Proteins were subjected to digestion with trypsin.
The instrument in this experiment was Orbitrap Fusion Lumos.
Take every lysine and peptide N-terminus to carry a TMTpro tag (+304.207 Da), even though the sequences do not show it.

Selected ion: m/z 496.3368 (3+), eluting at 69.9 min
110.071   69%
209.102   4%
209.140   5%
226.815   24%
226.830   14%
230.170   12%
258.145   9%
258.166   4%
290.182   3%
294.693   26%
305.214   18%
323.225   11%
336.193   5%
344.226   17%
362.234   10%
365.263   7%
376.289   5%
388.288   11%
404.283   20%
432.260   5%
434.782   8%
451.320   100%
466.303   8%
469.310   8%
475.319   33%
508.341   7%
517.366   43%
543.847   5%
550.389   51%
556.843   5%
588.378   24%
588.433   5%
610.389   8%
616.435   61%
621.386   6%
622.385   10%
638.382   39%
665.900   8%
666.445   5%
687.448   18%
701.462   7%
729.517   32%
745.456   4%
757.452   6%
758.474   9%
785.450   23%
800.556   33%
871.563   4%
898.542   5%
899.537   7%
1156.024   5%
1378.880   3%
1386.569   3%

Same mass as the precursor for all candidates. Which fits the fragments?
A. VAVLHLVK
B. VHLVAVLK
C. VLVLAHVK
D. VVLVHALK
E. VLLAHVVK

Option C. Compare the matched b and y ions: 5 for A, 2 for B, 12 for C, 4 for D and 5 for E.

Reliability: secure, 99%
Assigned peaks: 110.071 imm(H), 209.102 int(AH), 305.214 intact tag, 344.226 y3++, 376.289 a1, 404.283 b1, 451.320 y1, 469.310 b6++, 517.366 b2, 550.389 y2, 588.433 a3, 616.435 b3, 687.448 y3, 729.517 b4, 758.474 y4, 800.556 b5, 871.563 y5